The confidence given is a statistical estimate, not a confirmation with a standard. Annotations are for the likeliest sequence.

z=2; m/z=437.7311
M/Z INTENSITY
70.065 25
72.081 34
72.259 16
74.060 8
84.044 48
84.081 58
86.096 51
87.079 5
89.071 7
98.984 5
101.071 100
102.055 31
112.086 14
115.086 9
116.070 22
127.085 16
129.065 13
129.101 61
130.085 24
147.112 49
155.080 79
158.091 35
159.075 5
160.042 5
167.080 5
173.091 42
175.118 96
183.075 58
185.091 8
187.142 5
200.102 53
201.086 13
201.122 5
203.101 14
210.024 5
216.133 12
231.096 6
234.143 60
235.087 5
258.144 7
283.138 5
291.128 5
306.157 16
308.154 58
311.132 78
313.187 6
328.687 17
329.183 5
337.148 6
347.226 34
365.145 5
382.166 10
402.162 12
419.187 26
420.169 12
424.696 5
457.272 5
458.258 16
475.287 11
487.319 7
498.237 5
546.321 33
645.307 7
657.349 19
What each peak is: 147.112 y1 | 234.143 y2 | 347.226 y3 | 475.287 y4 | 546.321 y5 | 201.086 b2 | 129.101 y1-H2O | 130.085 y1-NH3 | 216.133 y2-H2O | 457.272 y4-H2O | 458.258 y4-NH3 | 657.349 y6-NH3 | 328.687 y6-H2O²⁺ | 329.183 y6-NH3²⁺ | 183.075 b2-H2O | 311.132 b3-H2O | 382.166 b4-H2O | 102.055 a1 | 173.091 a2 | 313.187 internal AQL | 84.044 imm(E-H2O) | 84.081 imm(K-NH3) | 86.096 imm(L/I) | 101.071 imm(Q)
Top candidate: EAQAQLSK
Chance of being right: 99%
PTMs: none | Elemental formula: C36H63N11O14 | Precursor mass error: -9.1 ppm | Intensity explained: 55% | Bonds covered: 6 of 7 | Measured neutral mass: 873.448 Da | Stretches of unproven order: E1-A2

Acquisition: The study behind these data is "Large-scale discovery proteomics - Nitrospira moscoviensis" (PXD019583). The sample derives from Nitrospira moscoviensis. Recorded for this sample: run type: fraction series; strain: M-1; genome: NZ_CP011801.1; material: cells; medium: NOB mineral salts medium with nitrite; setting: membrane bioreactor, steady state; extract: soluble protein fraction, high pH reversed-phase fractionated; fraction: high pH fraction 1. The proteins were cleaved with trypsin. The peptides were measured on Q Exactive.